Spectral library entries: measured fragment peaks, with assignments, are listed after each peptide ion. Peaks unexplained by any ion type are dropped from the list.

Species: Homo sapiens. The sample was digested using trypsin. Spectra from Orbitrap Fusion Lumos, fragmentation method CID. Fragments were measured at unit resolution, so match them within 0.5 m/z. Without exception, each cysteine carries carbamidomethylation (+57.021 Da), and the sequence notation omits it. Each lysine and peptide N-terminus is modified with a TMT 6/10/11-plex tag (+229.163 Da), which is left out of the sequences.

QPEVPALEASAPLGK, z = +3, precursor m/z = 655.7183
Peak: 322.49 / 186 <y4++>,
Peak: 376.31 / 113 <y1>,
Peak: 433.32 / 182 <y2>,
Peak: 434.34 / 61 <y2 13C>,
Peak: 483.01 / 257 <b7++>,
Peak: 546.40 / 28 <y3>,
Peak: 547.62 / 594 <b8++>,
Peak: 583.17 / 431 <b9++>,
Peak: 617.76 / 910 <b10-H2O++>,
Peak: 626.64 / 125 <b10++>,
Peak: 643.54 / 999 <y4>,
Peak: 683.47 / 231 <b4>,
Peak: 684.46 / 134 <b4 13C>,
Peak: 714.64 / 50 <y5>,
Peak: 801.52 / 33 <y6>,
Peak: 851.58 / 43 <b6>,
Peak: 964.74 / 74 <b7>,
Peak: 1322.77 / 59 <b11>
Conf.: 99%

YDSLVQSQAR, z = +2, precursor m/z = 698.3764
Peak: 365.27 / 69 <a1>,
Peak: 393.29 / 193 <b1>,
Peak: 461.31 / 95 <y4>,
Peak: 508.37 / 866 <b2>,
Peak: 589.40 / 123 <y5>,
Peak: 595.37 / 169 <b3>,
Peak: 680.46 / 305 <a4>,
Peak: 688.57 / 99 <y6>,
Peak: 689.69 / 699 <parent-H2O++>,
Peak: 708.44 / 300 <b4>,
Peak: 801.58 / 86 <y7>,
Peak: 807.58 / 435 <b5>,
Peak: 888.62 / 999 <y8>,
Peak: 935.62 / 347 <b6>,
Peak: 994.61 / 108 <a7>,
Peak: 1003.66 / 354 <y9>,
Peak: 1022.64 / 140 <b7>,
Peak: 1150.66 / 85 <b8>,
Peak: 1221.74 / 146 <b9>
Conf.: 99%

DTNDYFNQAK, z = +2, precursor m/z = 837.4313
Peak: 345.29 / 92 <b1>,
Peak: 376.29 / 150 <y1>,
Peak: 446.31 / 38 <b2>,
Peak: 447.38 / 124 <y2>,
Peak: 532.42 / 21 <a3>,
Peak: 557.45 / 17 <y3-H2O>,
Peak: 558.44 / 30 <y3-NH3>,
Peak: 560.39 / 52 <b3>,
Peak: 575.44 / 86 <y3>,
Peak: 657.40 / 26 <b4-H2O>,
Peak: 672.49 / 30 <y4-NH3>,
Peak: 675.41 / 999 <b4>,
Peak: 689.47 / 168 <y4>,
Peak: 810.44 / 37 <a5>,
Peak: 957.54 / 33 <a6>,
Peak: 982.62 / 49 <y6-NH3>,
Peak: 985.57 / 137 <b6>,
Peak: 999.65 / 893 <y6>,
Peak: 1000.69 / 27 <y6 13C>,
Peak: 1096.73 / 24 <y7-H2O>,
Peak: 1099.63 / 99 <b7>,
Peak: 1100.52 / 18 <b7 13C>,
Peak: 1114.68 / 76 <y7>,
Peak: 1211.64 / 26 <y8-NH3>,
Peak: 1227.63 / 149 <b8>,
Peak: 1228.72 / 103 <y8>,
Peak: 1281.60 / 17 <b9-NH3>,
Peak: 1298.67 / 169 <b9>,
Peak: 1299.57 / 24 <b9 13C>,
Peak: 1329.76 / 172 <y9>
Conf.: 99%

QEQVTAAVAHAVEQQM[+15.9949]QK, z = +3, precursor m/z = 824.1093
Peak: 376.34 / 132 <y1>,
Peak: 487.33 / 62 <b2>,
Peak: 504.35 / 124 <y2>,
Peak: 587.49 / 141 <a3>,
Peak: 615.38 / 54 <b3>,
Peak: 633.00 / 576 <b10++>,
Peak: 651.46 / 153 <y3>,
Peak: 668.43 / 999 <b11++>,
Peak: 672.37 / 190 <y9++>,
Peak: 708.04 / 117 <y10++>,
Peak: 714.45 / 86 <b4>,
Peak: 718.05 / 628 <b12++>,
Peak: 779.49 / 165 <y4>,
Peak: 782.51 / 635 <b13++>,
Peak: 815.61 / 67 <b5>,
Peak: 846.58 / 285 <b14++>,
Peak: 886.54 / 67 <b6>,
Peak: 907.66 / 280 <y5>,
Peak: 910.61 / 305 <b15++>,
Peak: 957.69 / 196 <b7>,
Peak: 1036.59 / 390 <y6>,
Peak: 1037.55 / 53 <y6 13C>,
Peak: 1056.74 / 312 <b8>,
Peak: 1127.72 / 650 <b9>,
Peak: 1128.68 / 68 <b9 13C>,
Peak: 1135.64 / 371 <y7>,
Peak: 1136.46 / 58 <y7 13C>,
Peak: 1206.66 / 305 <y8>,
Peak: 1264.79 / 57 <b10>,
Peak: 1343.72 / 115 <y9>
Conf.: 99%

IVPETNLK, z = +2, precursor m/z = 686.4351
Peak: 315.35 / 103 <a1>,
Peak: 343.32 / 328 <b1>,
Peak: 376.34 / 87 <y1>,
Peak: 414.39 / 61 <a2>,
Peak: 442.40 / 486 <b2>,
Peak: 489.51 / 32 <y2>,
Peak: 515.37 / 25 <y7++>,
Peak: 603.46 / 28 <y3>,
Peak: 668.54 / 84 <b4>,
Peak: 677.73 / 94 <parent-H2O++>,
Peak: 704.54 / 101 <y4>,
Peak: 769.60 / 21 <b5>,
Peak: 833.62 / 31 <y5>,
Peak: 883.58 / 32 <b6>,
Peak: 930.73 / 999 <y6>,
Peak: 996.74 / 44 <b7>,
Peak: 1029.73 / 279 <y7>,
Peak: 1030.70 / 14 <y7 13C>
Conf.: 99%

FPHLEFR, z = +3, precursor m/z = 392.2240
Peak: 175.22 / 26 <y1>,
Peak: 282.74 / 68 <y4++>,
Peak: 306.29 / 944 <b3++>,
Peak: 322.27 / 395 <y2>,
Peak: 351.33 / 20 <y5++>,
Peak: 362.84 / 217 <b4++>,
Peak: 377.29 / 390 <b1>,
Peak: 378.27 / 34 <b1 13C>,
Peak: 399.85 / 52 <y6++>,
Peak: 427.32 / 211 <b5++>,
Peak: 433.32 / 47 <y3-H2O>,
Peak: 434.27 / 15 <y3-H2O 13C>,
Peak: 451.32 / 629 <y3>,
Peak: 452.27 / 61 <y3 13C>,
Peak: 474.36 / 508 <b2>,
Peak: 475.31 / 50 <b2 13C>,
Peak: 500.86 / 34 <b6++>,
Peak: 564.41 / 999 <y4>,
Peak: 565.36 / 112 <y4 13C>,
Peak: 611.39 / 273 <b3>,
Peak: 612.40 / 28 <b3 13C>,
Peak: 701.44 / 35 <y5>
Conf.: 99%